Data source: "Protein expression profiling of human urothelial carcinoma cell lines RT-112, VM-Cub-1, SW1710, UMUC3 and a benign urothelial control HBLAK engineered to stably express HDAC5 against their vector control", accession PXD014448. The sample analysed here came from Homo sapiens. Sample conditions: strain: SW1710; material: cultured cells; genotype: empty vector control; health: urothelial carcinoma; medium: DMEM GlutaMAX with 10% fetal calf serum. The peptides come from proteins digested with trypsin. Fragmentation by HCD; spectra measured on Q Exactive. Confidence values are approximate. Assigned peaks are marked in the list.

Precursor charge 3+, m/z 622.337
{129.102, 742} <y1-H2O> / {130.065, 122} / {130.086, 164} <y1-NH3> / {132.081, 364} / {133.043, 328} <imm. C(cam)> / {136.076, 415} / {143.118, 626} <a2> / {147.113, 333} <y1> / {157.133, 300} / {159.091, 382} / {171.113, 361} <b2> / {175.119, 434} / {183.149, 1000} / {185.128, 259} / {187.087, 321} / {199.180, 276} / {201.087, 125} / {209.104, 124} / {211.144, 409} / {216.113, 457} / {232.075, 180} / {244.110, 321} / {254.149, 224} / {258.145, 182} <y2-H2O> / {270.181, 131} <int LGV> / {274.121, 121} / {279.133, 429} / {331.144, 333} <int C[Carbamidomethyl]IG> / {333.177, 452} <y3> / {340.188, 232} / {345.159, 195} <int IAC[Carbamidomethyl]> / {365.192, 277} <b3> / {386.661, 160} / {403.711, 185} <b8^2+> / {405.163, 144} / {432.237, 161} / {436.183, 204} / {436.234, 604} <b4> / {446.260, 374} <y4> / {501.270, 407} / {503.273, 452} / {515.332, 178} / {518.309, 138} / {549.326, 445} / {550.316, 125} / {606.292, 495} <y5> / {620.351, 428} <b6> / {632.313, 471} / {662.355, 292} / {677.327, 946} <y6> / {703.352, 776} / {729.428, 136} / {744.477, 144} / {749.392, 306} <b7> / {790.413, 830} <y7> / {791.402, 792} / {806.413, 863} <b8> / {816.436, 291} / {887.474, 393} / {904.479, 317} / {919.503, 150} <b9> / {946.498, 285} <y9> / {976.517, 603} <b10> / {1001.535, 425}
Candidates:
1. VAH[Carbamidomethyl]ALAEGLGVIAC[Carbamidomethyl]IGEK, 0.55
2. [Carbamidomethyl]-VAHALAEGLGVIAC[Carbamidomethyl]IGEK, 0.15
3. none of these, 0.30
Measured neutral mass: 1863.989 Da